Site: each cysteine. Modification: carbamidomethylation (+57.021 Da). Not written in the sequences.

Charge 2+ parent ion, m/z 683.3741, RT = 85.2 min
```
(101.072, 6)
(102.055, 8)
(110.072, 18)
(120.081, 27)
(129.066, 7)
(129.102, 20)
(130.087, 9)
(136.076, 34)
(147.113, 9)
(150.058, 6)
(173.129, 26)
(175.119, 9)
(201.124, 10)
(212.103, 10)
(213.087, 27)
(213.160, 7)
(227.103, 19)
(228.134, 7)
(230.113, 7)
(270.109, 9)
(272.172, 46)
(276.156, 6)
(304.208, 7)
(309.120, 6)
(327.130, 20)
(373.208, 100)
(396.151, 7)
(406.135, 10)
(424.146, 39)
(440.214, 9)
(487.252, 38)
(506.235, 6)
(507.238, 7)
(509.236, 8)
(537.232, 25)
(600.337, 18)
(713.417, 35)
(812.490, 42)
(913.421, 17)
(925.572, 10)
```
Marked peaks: [(102.055, "imm(E)"), (129.102, "y(1)-H2O"), (130.087, "y(1)-NH3"), (147.113, "y(1)"), (212.103, "b(3)"), (213.087, "int. PD"), (213.160, "int. LV"), (227.103, "int. PE"), (228.134, "int. NL"), (270.109, "int. GPD"), (276.156, "y(2)"), (309.120, "b(4)-H2O"), (327.130, "b(4)"), (373.208, "y(3)"), (424.146, "b(5)-NH3"), (440.214, "int. PDNL"), (487.252, "y(4)"), (537.232, "b(6)-NH3"), (600.337, "y(5)"), (713.417, "y(6)"), (812.490, "y(7)"), (925.572, "y(8)")]
Proposed sequence: GGPDNLVLLNPEK
Estimated confidence: very high, 99%
Runners-up: none in contention
PTMs: none
Molecular formula: C60H100N16O20
Theoretical neutral mass: 1364.7300 Da
Explained intensity: 65%
Bond coverage: 10 of 12
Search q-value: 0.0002
From protein: Alpha-adducin (ADD1, P35611)
Measured neutral mass: 1364.734 Da
Order not shown by the fragments: G1-P3

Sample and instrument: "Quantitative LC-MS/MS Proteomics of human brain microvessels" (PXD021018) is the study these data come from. Material from Homo sapiens was analysed. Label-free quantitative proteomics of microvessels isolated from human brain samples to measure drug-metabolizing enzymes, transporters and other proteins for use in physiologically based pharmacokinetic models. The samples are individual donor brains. Experimental condition: material: brain microvessels; extract: tryptic peptides (FASP). The digesting enzyme was trypsin. These are HCD spectra acquired on Q Exactive HF.